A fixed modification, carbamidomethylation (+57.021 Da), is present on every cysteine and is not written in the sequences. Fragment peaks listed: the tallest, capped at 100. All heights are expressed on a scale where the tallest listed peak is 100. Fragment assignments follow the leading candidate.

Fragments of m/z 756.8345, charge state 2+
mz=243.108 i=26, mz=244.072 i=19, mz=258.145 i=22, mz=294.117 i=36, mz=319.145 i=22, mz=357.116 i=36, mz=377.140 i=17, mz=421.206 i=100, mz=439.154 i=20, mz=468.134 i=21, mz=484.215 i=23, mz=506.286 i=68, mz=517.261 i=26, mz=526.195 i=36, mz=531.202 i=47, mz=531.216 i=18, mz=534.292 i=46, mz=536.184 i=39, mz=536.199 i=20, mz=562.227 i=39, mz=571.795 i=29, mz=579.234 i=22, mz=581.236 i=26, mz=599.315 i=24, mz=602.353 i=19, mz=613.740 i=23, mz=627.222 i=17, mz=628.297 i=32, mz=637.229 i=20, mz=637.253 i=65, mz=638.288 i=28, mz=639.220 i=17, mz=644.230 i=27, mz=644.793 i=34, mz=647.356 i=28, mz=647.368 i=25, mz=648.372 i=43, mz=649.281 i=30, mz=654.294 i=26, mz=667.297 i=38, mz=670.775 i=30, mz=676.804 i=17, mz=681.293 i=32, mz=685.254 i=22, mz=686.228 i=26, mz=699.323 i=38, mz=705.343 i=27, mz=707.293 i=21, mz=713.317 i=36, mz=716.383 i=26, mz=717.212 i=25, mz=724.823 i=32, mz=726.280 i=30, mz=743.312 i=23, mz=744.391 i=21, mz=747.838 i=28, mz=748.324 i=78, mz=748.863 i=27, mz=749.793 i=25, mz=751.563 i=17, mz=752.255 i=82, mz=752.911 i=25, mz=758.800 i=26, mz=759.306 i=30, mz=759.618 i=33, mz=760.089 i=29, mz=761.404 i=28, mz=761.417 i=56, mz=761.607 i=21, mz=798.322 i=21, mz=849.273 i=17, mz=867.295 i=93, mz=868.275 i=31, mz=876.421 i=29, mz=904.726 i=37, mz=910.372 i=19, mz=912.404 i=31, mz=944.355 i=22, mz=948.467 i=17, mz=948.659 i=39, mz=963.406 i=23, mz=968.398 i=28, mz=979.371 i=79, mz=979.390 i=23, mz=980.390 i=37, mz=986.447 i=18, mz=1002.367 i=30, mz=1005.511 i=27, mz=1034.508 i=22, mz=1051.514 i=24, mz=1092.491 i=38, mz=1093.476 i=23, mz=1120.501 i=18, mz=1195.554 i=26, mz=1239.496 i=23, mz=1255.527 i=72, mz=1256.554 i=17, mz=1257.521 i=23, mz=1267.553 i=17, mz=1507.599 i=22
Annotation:
* 421.206 = b3
* 752.255 = y6
* 748.324 = prec-17^2
* 1255.527 = y10
* 761.417 = b6
* 534.292 = b4
* 1092.491 = y9
* 747.838 = prec-18^2
* 517.261 = b4-17
* 647.368 = b5
* 979.390 = y8
* 258.145 = b2
* 319.145 = y2
* 1034.508 = b9
* 744.391 = b6-17
* 637.229 = y5
* 536.199 = y4
* 849.273 = y7-17
Best match: KEYILNDTGCHY (secure)
PTMs: only the fixed ones
Molecular formula: C66H97N17O22S
Calculated mass: 1511.6715 Da
Precursor mass error: -11.3 ppm
Intensity explained: 23%
Bond coverage: 9 of 11
Peptide ends: one end was not made by the enzyme
Residues whose order the peaks leave open: K1-E2, H11-Y12

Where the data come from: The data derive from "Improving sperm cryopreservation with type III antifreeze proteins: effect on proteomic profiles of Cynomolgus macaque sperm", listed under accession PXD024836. Conditions of this sample: organism: Macaca fascicularis; material: sperm. The digest was prepared with trypsin. Measurements were performed with timsTOF Pro as the instrument.